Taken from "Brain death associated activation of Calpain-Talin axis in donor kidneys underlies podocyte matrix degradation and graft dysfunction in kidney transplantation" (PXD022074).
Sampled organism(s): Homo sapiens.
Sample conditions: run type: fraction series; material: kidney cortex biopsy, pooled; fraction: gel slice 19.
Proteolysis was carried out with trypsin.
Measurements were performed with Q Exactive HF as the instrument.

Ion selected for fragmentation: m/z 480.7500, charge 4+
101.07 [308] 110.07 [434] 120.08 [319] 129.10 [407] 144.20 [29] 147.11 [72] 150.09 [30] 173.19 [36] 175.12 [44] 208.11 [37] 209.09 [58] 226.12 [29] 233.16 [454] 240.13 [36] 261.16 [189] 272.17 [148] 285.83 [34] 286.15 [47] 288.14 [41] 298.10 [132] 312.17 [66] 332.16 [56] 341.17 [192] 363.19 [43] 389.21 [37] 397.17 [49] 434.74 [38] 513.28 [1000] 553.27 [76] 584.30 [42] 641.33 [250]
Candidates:
1) HC[Carbamidomethyl]VKEVVEAHVDQKNK - fairly high
Elemental formula: C81H134N26O26S | Calculated mass: 1918.9683 Da | Error: +1.3 ppm | Matched intensity: 35% | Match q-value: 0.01 | Source protein: Glutamine amidotransferase-like class 1 domain-containing protein 3, mitochondrial (GATD3, P0DPI2) | Location: 220-235 | Precursor neutral mass: 1918.971 Da
Peak identities: y1 +K = 147.11, y2 +N = 261.16, y7 2+ = 434.74, y10 2+ +VEA = 584.30, b2 +HC[Carbamidomethyl] = 298.10, b3 +V = 397.17, y1-H2O = 129.10, Q immonium = 101.07, H immonium = 110.07